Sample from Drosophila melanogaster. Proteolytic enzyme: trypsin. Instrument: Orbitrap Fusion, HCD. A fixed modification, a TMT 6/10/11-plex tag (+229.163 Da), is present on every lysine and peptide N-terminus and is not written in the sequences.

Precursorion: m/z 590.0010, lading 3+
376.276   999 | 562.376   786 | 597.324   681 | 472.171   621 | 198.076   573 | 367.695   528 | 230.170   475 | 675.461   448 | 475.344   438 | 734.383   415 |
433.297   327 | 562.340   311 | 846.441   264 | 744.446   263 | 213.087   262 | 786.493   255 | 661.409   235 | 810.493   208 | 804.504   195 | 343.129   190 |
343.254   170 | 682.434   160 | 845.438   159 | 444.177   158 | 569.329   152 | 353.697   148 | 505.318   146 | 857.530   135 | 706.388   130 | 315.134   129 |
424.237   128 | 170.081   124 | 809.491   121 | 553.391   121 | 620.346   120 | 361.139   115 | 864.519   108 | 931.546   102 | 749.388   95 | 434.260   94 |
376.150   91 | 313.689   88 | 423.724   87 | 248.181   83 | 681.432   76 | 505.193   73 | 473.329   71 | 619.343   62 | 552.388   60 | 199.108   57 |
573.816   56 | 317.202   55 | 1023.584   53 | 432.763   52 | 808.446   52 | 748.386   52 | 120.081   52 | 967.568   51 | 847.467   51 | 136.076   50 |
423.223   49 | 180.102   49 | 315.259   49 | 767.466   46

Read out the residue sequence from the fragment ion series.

The precursor's neutral mass is 1766.981 Da, given m/z 590.0010 and charge 3+.

Reading the y ions from the C-terminus, with water plus a proton (19.018) as the start:
y1 376.276: +357.258 = K(+229.16)
y2 433.297: +57.021 = G
y3 562.340: +129.043 = E
y4 661.409: +99.069 = V
y5 808.446: +147.037 = M(+15.99)
Beyond the last y ion, up to the whole peptide (MH+): 959.54 = residues left unassigned

b-ion series, N-terminus onward, starting at 1.007 (a proton):
b2 434.260: +433.253 = a gap that fits F + G, after taking off the terminal +229.16 (order open)
b3 597.324: +163.064 = Y
b4 734.383: +137.059 = H
b5 847.467: +113.084 = L/I

Joining the ladders at b 847.467 and y 808.446: 113.08 = L/I

That gives <gap 433.253>YHLLM[Oxidation]VEGK; these steps do not settle the rest. L = Leu or Ile.

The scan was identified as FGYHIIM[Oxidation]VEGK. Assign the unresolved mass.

Gap 433.253 -> [TMT6plex]-FG (433.253)
The peptide's calculated mass is 1766.980 Da.

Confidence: almost certain, 99%
Matched peaks:
376.276,y1
597.324,b3
367.695,b4++
230.170,cleaved tag
734.383,b4
433.297,y2
562.340,y3
744.446,y5-CH4SO
661.409,y4
569.329,a3
857.530,y6-CH4SO
706.388,a4
424.237,b5++
434.260,b2
808.446,y5
120.081,Imm-F
847.467,b5
136.076,Imm-Y